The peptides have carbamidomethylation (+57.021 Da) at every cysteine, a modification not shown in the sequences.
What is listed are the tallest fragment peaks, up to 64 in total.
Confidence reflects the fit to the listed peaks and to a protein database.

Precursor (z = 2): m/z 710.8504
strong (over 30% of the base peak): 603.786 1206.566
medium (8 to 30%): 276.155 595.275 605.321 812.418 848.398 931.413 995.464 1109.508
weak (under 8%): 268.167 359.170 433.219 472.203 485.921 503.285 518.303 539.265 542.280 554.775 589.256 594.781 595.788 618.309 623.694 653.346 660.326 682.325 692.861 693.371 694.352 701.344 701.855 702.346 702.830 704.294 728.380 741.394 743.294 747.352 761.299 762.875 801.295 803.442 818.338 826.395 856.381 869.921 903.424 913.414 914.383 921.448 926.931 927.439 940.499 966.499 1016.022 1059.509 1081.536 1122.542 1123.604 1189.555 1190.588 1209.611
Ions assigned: 603.786 -> y10^2, 1206.566 -> y10, 995.464 -> y8, 595.275 -> y10-NH3^2, 848.398 -> y7, 276.155 -> y2, 1109.508 -> y9, 359.170 -> internal PNF, 503.285 -> y4, 618.309 -> y5, 747.352 -> y6, 594.781 -> y10-H2O^2, 660.326 -> y11^2, 472.203 -> internal EDNI
Candidate peptides:
  TLPNFTEDNIKE 0.99
Formula: C62H97N15O23
Calculated monoisotopic mass: 1419.6882 Da
Precursor mass error: -1.4 ppm
Share of listed intensity explained: 60%
Bonds covered: 9 of 11
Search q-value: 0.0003
Protein match: PrkA protein (prkA, Q1D060)
Protein's organism: Myxococcus xanthus
Precursor neutral mass: 1419.686 Da
Specificity: one end was not made by the enzyme
Order taken from the database: N9-I10, K11-E12

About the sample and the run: The sample originates from Myxococcus xanthus DK 1622. Conditions of this sample: strain: DK1622 background; material: cells. Protein cleavage by trypsin. Setup: Orbitrap Exploris 480, HCD.